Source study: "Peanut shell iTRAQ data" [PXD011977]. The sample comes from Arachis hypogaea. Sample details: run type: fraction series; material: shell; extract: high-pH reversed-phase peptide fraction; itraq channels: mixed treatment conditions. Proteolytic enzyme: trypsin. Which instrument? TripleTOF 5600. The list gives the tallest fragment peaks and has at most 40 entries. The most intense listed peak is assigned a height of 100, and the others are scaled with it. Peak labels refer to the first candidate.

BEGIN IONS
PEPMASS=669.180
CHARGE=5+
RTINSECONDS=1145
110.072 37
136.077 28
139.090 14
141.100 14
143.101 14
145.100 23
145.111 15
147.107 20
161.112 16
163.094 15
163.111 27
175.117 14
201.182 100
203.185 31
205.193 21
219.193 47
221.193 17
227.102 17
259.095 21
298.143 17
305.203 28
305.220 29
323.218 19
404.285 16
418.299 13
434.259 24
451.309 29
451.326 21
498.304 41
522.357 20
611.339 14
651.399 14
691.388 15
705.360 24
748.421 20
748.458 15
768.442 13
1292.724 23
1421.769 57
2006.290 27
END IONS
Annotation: y1 +K(itraq8) = 451.326 | y2 +A = 522.357 | y3 +E = 651.399 | y4 +P = 748.458 | b1 +(itraq8)-E = 434.259 | b3++ +EK(itraq8) = 498.304 | b5++ +PE = 611.339 | b6 +A = 1292.724 | b7 +E = 1421.769 | int. PEA = 298.143
Leading candidate: (itraq8)-EEK(itraq8)PEAELVATQLDK(itraq8)PEAK(itraq8), 0.99
Chemical formula: C120[13C]28H249N35[15N]4O46
Share of listed intensity explained: 25%
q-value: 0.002
Residues the ladder does not order: E2-K3, P4-E5, L8-K15